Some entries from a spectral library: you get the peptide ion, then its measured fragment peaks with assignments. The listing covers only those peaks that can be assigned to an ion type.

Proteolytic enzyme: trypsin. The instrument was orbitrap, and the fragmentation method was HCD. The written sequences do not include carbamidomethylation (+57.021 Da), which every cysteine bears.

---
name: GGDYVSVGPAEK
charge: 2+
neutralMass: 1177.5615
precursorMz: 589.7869
productMz: [129.102, 136.076, 147.112, 187.107, 230.077, 365.145, 393.140, 444.240, 492.207, 501.263, 687.358, 786.429, 949.487]
h: [18, 100, 32, 9, 14, 15, 10, 11, 31, 36, 63, 42, 13]
assignment: ["y1-H2O", "Imm-Y", "y1", "internal VS", "b3", "a4", "b4", "y4", "b5", "y5", "y7", "y8", "y9"]
Certainty: 99%

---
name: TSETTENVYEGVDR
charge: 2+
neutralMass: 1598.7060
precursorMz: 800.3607
productMz: [136.076, 161.092, 175.119, 189.087, 300.118, 446.236, 575.276, 738.339, 837.399, 951.450, 1080.498, 1181.545, 1282.588]
h: [34, 28, 38, 38, 56, 60, 36, 100, 53, 82, 65, 82, 55]
assignment: ["Imm-Y", "a2", "y1", "b2", "b3-H2O", "y4", "y5", "y6", "y7", "y8", "y9", "y10", "y11"]
Certainty: 99%

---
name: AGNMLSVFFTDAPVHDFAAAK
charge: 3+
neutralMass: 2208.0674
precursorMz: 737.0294
productMz: [120.081, 129.066, 129.102, 147.113, 169.134, 172.071, 187.108, 197.129, 218.150, 243.108, 267.150, 289.189, 295.142, 334.177, 374.149, 470.202, 478.254, 507.295, 513.775, 621.810, 622.316, 695.347, 759.380, 760.371, 768.878, 818.408, 818.910, 861.929, 955.500, 1026.533, 1141.575, 1242.610, 1389.685, 1536.762]
h: [61, 23, 20, 28, 22, 18, 19, 24, 24, 100, 21, 15, 13, 27, 27, 15, 12, 13, 26, 20, 30, 35, 28, 20, 45, 15, 18, 39, 99, 41, 40, 53, 34, 16]
assignment: ["Imm-F", "b2", "y1-H2O", "y1", "internal PV-CO", "internal GN", "internal SV", "internal PV", "y2", "b3", "internal FF-CO", "y3", "internal FF", "internal SVF", "b4", "b5-NH3", "y9++", "y5", "y10++", "y12++", "y6", "y13++", "y7", "y14-NH3++", "y14++", "y15++", "y15++ isotope", "y16++", "y9", "y10", "y11", "y12", "y13", "y14"]
Certainty: 99%